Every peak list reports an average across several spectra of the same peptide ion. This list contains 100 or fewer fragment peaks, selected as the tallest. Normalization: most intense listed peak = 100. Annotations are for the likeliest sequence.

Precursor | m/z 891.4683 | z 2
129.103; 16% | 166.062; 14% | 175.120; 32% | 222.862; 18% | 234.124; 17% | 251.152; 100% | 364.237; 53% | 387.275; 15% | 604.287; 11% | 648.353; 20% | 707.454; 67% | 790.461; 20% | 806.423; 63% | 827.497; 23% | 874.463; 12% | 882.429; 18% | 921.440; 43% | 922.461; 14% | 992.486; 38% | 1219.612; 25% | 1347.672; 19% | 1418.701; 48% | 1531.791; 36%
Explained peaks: y1 at 175.120, b2 at 251.152, b3 at 364.237, y5 at 648.353, b7 at 790.461, y7 at 806.423, y8 at 921.440, y9 at 992.486, y11 at 1219.612, y12 at 1347.672, y13 at 1418.701, y14 at 1531.791
Matches:
1) LHLAQNLAN(deam)GTPYVNR 99%
Calculated mass: 1780.9220 Da | Intensity explained: 69% | Bonds covered: 9 of 15

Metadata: The sample material stems from Escherichia coli. Fragmentation was carried out by HCD.